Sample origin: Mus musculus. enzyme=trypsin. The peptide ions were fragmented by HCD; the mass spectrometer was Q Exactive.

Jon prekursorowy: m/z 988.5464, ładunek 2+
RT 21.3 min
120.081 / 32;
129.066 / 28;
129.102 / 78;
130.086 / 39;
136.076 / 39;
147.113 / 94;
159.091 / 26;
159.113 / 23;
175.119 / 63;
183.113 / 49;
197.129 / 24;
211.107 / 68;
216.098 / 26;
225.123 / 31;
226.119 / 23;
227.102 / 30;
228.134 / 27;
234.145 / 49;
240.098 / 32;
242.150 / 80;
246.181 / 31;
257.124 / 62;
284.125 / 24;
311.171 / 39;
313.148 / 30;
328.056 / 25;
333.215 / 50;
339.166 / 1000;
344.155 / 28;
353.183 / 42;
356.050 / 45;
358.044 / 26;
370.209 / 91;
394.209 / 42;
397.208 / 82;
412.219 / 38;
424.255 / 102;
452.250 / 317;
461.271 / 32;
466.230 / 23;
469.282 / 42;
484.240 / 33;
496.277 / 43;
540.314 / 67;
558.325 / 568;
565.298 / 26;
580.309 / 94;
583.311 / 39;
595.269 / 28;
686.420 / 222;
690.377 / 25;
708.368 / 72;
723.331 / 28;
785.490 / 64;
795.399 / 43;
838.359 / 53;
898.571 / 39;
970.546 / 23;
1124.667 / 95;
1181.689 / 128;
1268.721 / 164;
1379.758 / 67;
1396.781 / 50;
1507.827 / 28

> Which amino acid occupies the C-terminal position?
Lysine, written K.

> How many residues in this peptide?
The peptide has 19 residues.

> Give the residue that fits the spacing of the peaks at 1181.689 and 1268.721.
The spacing comes out at 87.032. That corresponds to serine (S), residue mass 87.032.

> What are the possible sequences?
(-17.03)-QVQLQQSGPELVKPGASVK
ID confidence: secure

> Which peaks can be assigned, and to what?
[(339.166, "b3"), (558.325, "y6"), (452.250, "b4"), (686.420, "y7"), (1268.721, "y13"), (1181.689, "y12"), (424.255, "a4"), (1124.667, "y11"), (147.113, "y1"), (580.309, "b5"), (370.209, "int. QLQ"), (397.208, "int. GPEL"), (242.150, "int. QL"), (129.102, "y1-H2O"), (708.368, "b6"), (211.107, "b2"), (1379.758, "y14-NH3"), (540.314, "y6-H2O"), (785.490, "y8"), (257.124, "int. QQ"), (1396.781, "y14"), (333.215, "y3"), (183.113, "a2"), (795.399, "b7"), (898.571, "y9"), (311.171, "a3"), (130.086, "y1-NH3"), (412.219, "int. PGASV"), (461.271, "y5"), (246.181, "y2"), (227.102, "int. PE"), (129.066, "int. GA"), (344.155, "int. QQS"), (228.134, "int. VQ"), (216.098, "int. QS"), (690.377, "y14-NH3++"), (284.125, "int. GPE"), (226.119, "int. PGA")]

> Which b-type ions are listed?
b2, b3, b4, b5, b6 and b7.

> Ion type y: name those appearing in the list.
y1, y2, y3, y5, y6, y7, y8, y9, y11, y12, y13 and y14.

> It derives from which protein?
Immunoglobulin heavy variable 1-85 (Ighv1-85, A0A075B5Y6), residues 20 to 38; number of other genes with the same peptide: 4.

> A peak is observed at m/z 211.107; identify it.
The ion b2 gives the peak at m/z 211.107; it corresponds to the first 2 residues (QV), charge 1+.